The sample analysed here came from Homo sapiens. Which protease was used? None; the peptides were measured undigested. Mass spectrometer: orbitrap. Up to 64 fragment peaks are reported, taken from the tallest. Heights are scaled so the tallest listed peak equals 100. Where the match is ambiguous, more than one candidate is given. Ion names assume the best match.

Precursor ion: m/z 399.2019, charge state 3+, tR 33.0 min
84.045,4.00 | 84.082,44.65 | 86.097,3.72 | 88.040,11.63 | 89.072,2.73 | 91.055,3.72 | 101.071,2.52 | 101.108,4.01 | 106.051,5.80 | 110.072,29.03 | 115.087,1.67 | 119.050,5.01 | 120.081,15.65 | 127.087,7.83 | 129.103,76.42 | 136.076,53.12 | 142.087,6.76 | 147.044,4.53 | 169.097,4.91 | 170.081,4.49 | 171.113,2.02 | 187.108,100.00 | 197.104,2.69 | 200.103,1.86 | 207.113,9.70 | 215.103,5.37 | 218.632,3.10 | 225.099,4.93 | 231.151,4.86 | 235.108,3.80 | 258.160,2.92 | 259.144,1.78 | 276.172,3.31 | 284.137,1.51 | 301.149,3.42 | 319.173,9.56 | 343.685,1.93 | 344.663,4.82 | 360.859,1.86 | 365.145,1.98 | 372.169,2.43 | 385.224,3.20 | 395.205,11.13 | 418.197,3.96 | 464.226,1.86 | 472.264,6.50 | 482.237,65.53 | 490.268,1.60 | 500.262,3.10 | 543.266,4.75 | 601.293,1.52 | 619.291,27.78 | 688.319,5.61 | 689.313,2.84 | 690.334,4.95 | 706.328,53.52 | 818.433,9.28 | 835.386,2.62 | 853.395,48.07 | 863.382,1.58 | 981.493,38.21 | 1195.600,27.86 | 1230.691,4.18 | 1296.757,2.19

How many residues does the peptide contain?
It contains 10 residues.

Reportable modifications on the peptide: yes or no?
None to report.

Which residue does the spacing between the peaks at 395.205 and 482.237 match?
They sit 87.032 apart, and that matches serine (S) (residue mass 87.032).

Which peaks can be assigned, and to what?
84.082 immonium K-NH3 | 88.040 a_1 | 101.108 immonium K | 110.072 immonium H | 120.081 immonium F | 136.076 immonium Y | 187.108 a_2 | 197.104 internal SH-CO | 207.113 internal FS-CO | 215.103 b_2 | 225.099 internal SH | 235.108 internal FS | 276.172 internal KF | 301.149 y_5-H2O^2+ | 344.663 y_6-H2O^2+ | 360.859 y_9^3+ | 372.169 internal FSH | 395.205 y_3 | 418.197 y_7-H2O^2+ | 464.226 y_4-H2O | 482.237 y_4 | 490.268 b_4 | 500.262 internal KFSH | 619.291 y_5 | 688.319 y_6-H2O | 706.328 y_6 | 835.386 y_7-H2O | 853.395 y_7 | 981.493 y_8

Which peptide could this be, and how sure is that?
DVKFSHSGRY (very strong, 99%)